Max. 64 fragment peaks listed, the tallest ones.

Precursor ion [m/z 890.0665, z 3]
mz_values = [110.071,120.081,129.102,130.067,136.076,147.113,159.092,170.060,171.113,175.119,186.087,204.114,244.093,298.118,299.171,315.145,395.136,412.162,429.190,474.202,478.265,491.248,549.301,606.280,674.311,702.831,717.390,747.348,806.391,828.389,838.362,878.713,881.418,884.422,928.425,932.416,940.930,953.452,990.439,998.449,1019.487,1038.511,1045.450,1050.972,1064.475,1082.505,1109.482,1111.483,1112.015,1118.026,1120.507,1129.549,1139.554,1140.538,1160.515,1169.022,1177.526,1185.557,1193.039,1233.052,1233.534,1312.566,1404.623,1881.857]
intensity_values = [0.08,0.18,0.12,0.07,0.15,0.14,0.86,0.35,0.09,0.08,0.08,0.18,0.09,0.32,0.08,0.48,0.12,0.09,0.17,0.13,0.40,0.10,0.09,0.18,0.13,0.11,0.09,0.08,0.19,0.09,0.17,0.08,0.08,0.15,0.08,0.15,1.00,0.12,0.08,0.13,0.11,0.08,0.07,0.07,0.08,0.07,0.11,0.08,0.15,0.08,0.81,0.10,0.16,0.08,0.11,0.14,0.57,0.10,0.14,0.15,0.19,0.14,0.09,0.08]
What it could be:
1. WQNPFDPQNTKDDEFTVDENTK: high, 99%
Modifications: none
Elemental formula: C116H166N30O43
Theoretical neutral mass: 2667.1725 Da
Precursor mass error: +1.9 ppm
Cleavages seen: 12 of 21
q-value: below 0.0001
Order not fixed by the main ion series: W1-Q2, P4-F5, P7-Q8, N9-K11, T16-V17, E19-T21
What each peak is: 120.08 immonium F; 129.10 y1-H2O; 147.11 y1; 159.09 immonium W; 244.09 int. EN; 298.12 b2-NH3; 315.15 b2; 412.16 b3-NH3; 429.19 b3; 474.20 int. NPFD; 491.25 y4; 606.28 y5; 806.39 y7; 828.39 y14^2; 932.42 y16-NH3^2; 940.93 y16^2; 953.45 y8; 998.45 y17^2; 1064.48 y9-H2O; 1082.51 y9; 1109.48 b9-H2O; 1111.48 y19-H2O^2; 1120.51 y19^2; 1169.02 y20-NH3^2; 1177.53 y20^2; 1233.05 y21-NH3^2; 1312.57 y11

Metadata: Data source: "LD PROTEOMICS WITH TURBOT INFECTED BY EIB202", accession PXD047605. Sampled organism(s): Scophthalmus maximus. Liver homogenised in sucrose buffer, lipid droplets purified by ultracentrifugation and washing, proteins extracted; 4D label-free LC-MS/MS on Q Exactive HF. Experimental condition: material: liver lipid droplets; time: 48 hours post-injection; treatment: PBS injection (control). Enzyme used for proteolysis: trypsin. Precursors were fragmented using HCD; instrument: Q Exactive HF.